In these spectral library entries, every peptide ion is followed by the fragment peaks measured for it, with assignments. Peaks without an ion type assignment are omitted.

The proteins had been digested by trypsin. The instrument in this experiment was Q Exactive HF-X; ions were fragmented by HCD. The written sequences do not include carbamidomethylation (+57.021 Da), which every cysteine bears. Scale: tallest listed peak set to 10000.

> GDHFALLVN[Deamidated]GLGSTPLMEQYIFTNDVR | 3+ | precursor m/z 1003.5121
> 120.082:690 "imm F"
> 175.121:1857 "y1"
> 183.151:1834 "internal-PL-CO"
> 199.183:928 "internal-LL-CO"
> 211.147:2461 "internal-PL"
> 227.179:974 "internal-LL"
> 261.094:775 "internal-ME"
> 274.191:5984 "y2"
> 310.120:795 "b3"
> 389.157:581 "internal-MEQ"
> 389.221:1020 "y3"
> 457.189:693 "b4"
> 471.232:1560 "internal-PLME"
> 503.263:2194 "y4"
> 528.226:2287 "b5"
> 599.295:1814 "internal-PLMEQ"
> 604.312:4644 "y5"
> 613.317:593 "a6"
> 641.313:3243 "b6"
> 683.350:973 "b14-H2O²⁺"
> 751.383:10000 "y6"
> 754.397:5011 "b7"
> 813.413:3949 "y13²⁺"
> 847.446:592 "y7-NH3"
> 853.467:4642 "b8"
> 863.942:775 "y14²⁺"
> 864.469:6706 "y7"
> 968.502:1210 "b9"
> 1025.521:3511 "b10"
> 1027.533:5668 "y8"
> 1138.596:2773 "b11"
> 1155.594:3449 "y9"
> 1195.630:1388 "b12"
> 1264.656:717 "b13-H2O"
> 1266.633:586 "y10-H2O"
> 1282.654:782 "b13"
> 1284.638:3735 "y10"
> 1365.701:1531 "b14-H2O"
> 1383.702:1195 "b14"
> 1415.681:2287 "y11"
> 1625.818:4762 "y13"
Posterior probability: 99%

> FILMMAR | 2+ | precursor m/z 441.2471
> 120.083:5713 "imm F"
> 158.095:175 "y1-NH3"
> 175.121:1032 "y1"
> 199.183:400 "internal-IL-CO"
> 217.140:398 "internal-LM-CO"
> 227.179:150 "internal-IL"
> 229.134:351 "y2-NH3"
> 233.168:7378 "a2"
> 245.135:400 "internal-LM"
> 246.160:270 "y2"
> 261.163:1890 "b2"
> 360.175:534 "y3-NH3"
> 374.250:175 "b3"
> 376.180:145 "internal-LMM"
> 377.202:1166 "y3"
> 491.217:130 "y4-NH3"
> 508.244:2866 "y4"
> 604.304:244 "y5-NH3"
> 621.330:10000 "y5"
> 734.415:784 "y6"
Posterior probability: 99%

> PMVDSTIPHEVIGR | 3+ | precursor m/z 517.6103
> 104.055:455 "imm M"
> 110.073:682 "imm H"
> 175.124:350 "y1"
> 201.108:5186 "a2"
> 203.124:1099 "internal-MV-CO"
> 207.127:425 "internal-PH-CO"
> 215.104:522 "internal-VD"
> 229.103:3411 "b2"
> 231.121:328 "internal-MV"
> 232.144:425 "y2"
> 235.122:1383 "internal-PH"
> 286.107:1332 "internal-DST-H2O"
> 304.118:574 "internal-DST"
> 328.171:649 "b3"
> 345.229:545 "y3"
> 346.148:530 "internal-MVD"
> 355.705:1797 "y6²⁺"
> 364.164:345 "internal-PHE"
> 395.228:242 "y7-H2O²⁺"
> 403.186:422 "internal-VDST"
> 404.233:4226 "y7²⁺"
> 417.204:238 "internal-DSTI"
> 443.202:809 "b4"
> 444.299:1312 "y4"
> 460.776:255 "y8²⁺"
> 463.236:260 "internal-PHEV"
> 530.234:202 "b5"
> 554.821:420 "y10²⁺"
> 573.343:2487 "y5"
> 576.323:208 "internal-PHEVI"
> 612.331:579 "y11²⁺"
> 631.285:325 "b6"
> 661.864:615 "y12²⁺"
> 710.404:1462 "y6"
> 726.362:206 "b7-H2O"
> 727.387:327 "y13²⁺"
> 790.433:287 "y7-NH3"
> 807.458:10000 "y7"
> 920.541:500 "y8"
> 1021.595:291 "y9"
> 1108.626:327 "y10"
> 1223.654:478 "y11"
Posterior probability: 99%

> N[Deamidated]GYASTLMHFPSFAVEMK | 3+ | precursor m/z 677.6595
> 104.054:500 "imm M"
> 110.073:931 "imm H"
> 120.083:2499 "imm F"
> 129.104:1440 "y1-H2O"
> 130.088:640 "y1-NH3"
> 136.078:10000 "imm Y"
> 145.063:643 "a2"
> 147.114:1404 "y1"
> 173.058:727 "b2"
> 278.157:1493 "y2"
> 308.128:989 "a3"
> 318.112:590 "b3-H2O"
> 336.123:1381 "b3"
> 379.166:737 "internal-GYAS"
> 389.191:565 "y3-H2O"
> 407.202:513 "y3"
> 596.803:723 "y10²⁺"
> 812.909:2368 "y14²⁺"
> 848.432:2866 "y15²⁺"
> 908.466:3450 "y8"
> 1055.537:1521 "y9"
> 1192.593:867 "y10"
Posterior probability: 95%

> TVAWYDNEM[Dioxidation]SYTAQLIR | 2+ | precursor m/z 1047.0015
> 136.077:1426 "imm Y"
> 159.094:7682 "imm W"
> 173.131:5448 "a2"
> 175.121:7122 "y1"
> 201.126:6561 "b2"
> 230.132:2048 "internal-AW-CO"
> 258.127:4891 "internal-AW"
> 272.164:7849 "b3"
> 288.207:3851 "y2"
> 401.293:5225 "y3"
> 430.252:2949 "a4"
> 458.246:3435 "b4"
> 465.182:904 "internal-WYD"
> 529.352:4498 "y4"
> 600.392:7244 "y5"
> 603.302:1106 "b5-H2O"
> 621.316:991 "b5"
> 701.441:10000 "y6"
> 902.420:1182 "y14-H2O²⁺"
> 951.542:1520 "y8"
> 979.431:744 "b8"
> 1096.568:1443 "y9-H2O"
> 1114.574:1157 "y9"
> 1225.600:1128 "y10-H2O"
> 1339.657:1356 "y11-H2O"
> 1357.656:970 "y11"
> 1454.674:2465 "y12-H2O"
> 1472.695:2011 "y12"
> 1617.745:2159 "y13-H2O"
> 1635.760:1917 "y13"
Posterior probability: 90%